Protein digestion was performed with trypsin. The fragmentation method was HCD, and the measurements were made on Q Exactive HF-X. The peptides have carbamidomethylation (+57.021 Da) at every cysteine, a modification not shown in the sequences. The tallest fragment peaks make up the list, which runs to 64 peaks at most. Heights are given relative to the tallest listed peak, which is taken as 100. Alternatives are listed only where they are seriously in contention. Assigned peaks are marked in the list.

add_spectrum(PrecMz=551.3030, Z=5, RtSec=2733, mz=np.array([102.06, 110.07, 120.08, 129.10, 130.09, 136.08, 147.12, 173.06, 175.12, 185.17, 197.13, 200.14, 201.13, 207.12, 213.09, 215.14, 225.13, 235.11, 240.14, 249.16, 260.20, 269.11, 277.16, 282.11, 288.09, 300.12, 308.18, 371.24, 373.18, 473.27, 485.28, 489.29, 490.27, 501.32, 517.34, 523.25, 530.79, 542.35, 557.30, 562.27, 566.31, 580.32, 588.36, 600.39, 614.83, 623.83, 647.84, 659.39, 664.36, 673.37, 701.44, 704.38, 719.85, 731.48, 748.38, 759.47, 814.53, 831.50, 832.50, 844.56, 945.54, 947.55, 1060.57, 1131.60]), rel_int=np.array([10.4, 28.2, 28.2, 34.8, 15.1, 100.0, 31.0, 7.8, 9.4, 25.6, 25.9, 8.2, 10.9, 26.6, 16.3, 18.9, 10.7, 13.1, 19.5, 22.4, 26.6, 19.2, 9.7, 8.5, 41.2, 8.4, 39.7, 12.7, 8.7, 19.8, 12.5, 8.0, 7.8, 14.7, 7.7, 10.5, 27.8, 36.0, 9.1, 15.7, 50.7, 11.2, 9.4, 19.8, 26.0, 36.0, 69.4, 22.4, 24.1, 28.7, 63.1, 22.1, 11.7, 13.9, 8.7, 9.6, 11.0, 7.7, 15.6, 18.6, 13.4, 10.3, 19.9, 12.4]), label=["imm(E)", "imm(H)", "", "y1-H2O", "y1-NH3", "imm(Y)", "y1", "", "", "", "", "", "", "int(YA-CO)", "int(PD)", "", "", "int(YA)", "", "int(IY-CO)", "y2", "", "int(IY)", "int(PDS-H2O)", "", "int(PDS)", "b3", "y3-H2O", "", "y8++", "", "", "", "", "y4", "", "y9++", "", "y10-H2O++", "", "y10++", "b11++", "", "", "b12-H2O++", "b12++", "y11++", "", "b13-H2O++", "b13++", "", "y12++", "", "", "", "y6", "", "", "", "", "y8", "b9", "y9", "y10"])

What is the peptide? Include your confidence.
IGHPIKEATPDSVIYADGEELKEIK
Confidence: very high
Probably co-isolated: DGDITVNIVR (2+, m/z 551.31): 173.06: b2, 175.12: y1, 288.09: b3, 501.32: y4, 600.39: y5, 701.44: y6, 814.53: y7